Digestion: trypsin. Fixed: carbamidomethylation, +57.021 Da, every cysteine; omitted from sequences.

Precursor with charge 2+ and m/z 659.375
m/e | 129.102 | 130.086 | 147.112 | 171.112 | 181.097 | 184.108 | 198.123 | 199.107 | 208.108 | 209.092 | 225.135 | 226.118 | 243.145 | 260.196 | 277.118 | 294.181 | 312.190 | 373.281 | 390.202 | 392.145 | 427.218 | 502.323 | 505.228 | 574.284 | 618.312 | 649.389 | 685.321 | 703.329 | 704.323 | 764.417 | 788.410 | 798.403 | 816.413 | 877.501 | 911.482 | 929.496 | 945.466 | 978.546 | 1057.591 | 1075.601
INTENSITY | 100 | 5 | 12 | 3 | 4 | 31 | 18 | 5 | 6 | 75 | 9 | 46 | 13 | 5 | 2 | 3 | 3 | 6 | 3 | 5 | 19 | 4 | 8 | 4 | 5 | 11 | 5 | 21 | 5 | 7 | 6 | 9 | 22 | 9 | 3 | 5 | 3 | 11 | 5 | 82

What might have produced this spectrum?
{"NKPTLDFELIK": 0.99}

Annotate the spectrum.
ion	m/z
y1	147.11
y2	260.20
y3	373.28
y4	502.32
y5	649.39
y6	764.42
y7	877.50
y8	978.55
y9	1075.60
b2	243.15
b8	945.47
y1-18	129.10
y1-17	130.09
y9-18	1057.59
b2-18	225.14
b2-17	226.12
int(PT-28)	171.11
int(PT-18)	181.10
int(PT)	199.11
int(FE)	277.12
int(PTL-18)	294.18
int(PTL)	312.19
int(FEL)	390.20
int(DFE)	392.15
int(PTLD)	427.22
int(LDFE)	505.23
int(PTLDF)	574.28
int(PTLDFE)	703.33

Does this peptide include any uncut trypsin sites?
Missed cleavages: none.

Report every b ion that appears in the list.
b2 and b8.

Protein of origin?
Genome polyprotein (A0A1S6Q9R3, Dengue virus), residues 317 to 327 (shared; other genes: 373).

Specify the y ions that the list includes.
y1, y2, y3, y4, y5, y6, y7, y8 and y9.